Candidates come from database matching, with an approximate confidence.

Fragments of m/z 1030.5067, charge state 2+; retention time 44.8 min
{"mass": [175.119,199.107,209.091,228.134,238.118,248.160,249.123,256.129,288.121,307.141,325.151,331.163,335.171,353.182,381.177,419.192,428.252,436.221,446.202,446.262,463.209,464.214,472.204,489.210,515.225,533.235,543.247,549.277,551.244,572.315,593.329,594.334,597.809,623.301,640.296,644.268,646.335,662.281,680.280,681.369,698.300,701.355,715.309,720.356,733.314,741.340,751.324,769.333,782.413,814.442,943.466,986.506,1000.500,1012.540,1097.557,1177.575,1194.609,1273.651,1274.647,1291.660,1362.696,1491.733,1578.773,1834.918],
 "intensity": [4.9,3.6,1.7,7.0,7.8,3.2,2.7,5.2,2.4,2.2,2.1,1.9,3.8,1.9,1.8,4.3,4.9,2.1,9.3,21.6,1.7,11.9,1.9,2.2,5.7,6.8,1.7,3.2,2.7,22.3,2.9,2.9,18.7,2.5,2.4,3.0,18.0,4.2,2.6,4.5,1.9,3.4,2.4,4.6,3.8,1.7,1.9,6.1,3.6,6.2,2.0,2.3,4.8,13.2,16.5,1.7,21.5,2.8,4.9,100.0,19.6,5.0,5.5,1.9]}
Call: EPGPTSEAPPPGEIEPGSGVR 0.99
PTMs: none
Theoretical neutral mass: 2058.9858 Da
Precursor error: +6.3 ppm
Intensity explained: 67%
Cleavages seen: 12 of 20
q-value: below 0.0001
Protein: Migration and invasion enhancer 1 (MIEN1, A0A6J2FQF6)
Residues: 4-24
Organism: Zalophus californianus
Observed mass: 2058.999 Da
Order taken from the database: E1-P4, G12-E13, P16-V20
Explained peaks:
  175.12 y1
  199.11 a2
  209.09 b2-H2O
  256.13 a3
  353.18 a4
  381.18 b4
  464.21 b5-H2O
  549.28 y11^2
  551.24 b6-H2O
  572.32 y6
  597.81 y12^2
  623.30 internal-PPGEIE
  646.34 y13^2
  680.28 b7-H2O
  698.30 b7
  701.36 y7
  741.34 a8
  751.32 b8-H2O
  769.33 b8
  814.44 y8
  1000.50 y10
  1097.56 y11
  1177.58 y12-NH3
  1194.61 y12
  1273.65 y13-H2O
  1274.65 y13-NH3
  1291.66 y13
  1362.70 y14
  1491.73 y15
  1578.77 y16

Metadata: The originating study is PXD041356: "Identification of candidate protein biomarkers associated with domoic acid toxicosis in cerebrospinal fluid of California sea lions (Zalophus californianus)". Sample species: Zalophus californianus. Sample conditions: material: cerebrospinal fluid; setting: stranded animals in rehabilitation, collected post-mortem. Protein digestion was performed with trypsin. The peptides were measured on Orbitrap Fusion Lumos.